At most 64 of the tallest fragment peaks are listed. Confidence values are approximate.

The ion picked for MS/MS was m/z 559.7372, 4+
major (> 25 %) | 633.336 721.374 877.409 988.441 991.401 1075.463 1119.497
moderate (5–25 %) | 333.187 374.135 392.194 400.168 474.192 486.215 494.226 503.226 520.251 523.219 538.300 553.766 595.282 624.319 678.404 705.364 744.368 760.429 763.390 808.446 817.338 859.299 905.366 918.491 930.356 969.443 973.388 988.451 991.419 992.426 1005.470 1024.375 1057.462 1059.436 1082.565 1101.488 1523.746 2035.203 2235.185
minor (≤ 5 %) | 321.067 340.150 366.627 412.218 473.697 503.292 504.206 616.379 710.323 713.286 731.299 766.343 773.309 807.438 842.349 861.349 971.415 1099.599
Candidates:
1. AC(cam)C(cam)C(cam)TFC(cam)KC(cam)PGIPGPHGTR 60%
2. another sequence or form 40%
Measured neutral mass: 2234.920 Da
Peak annotations: 721.374 y7, 624.319 y6, 333.187 y3, 710.323 y13-17^2+

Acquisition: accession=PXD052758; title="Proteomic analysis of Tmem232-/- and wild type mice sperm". The sample was taken from Mus musculus. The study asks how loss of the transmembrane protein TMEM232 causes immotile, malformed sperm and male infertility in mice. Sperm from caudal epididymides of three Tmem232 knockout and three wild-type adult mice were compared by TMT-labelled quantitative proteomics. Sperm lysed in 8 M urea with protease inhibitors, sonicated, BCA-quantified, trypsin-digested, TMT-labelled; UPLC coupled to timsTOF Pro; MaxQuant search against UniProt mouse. The enzyme used for digestion was trypsin. Spectrometer: timsTOF Pro. These are deconvoluted peaks, so an ion of higher charge, the precursor included, can appear at its 1+ m/z.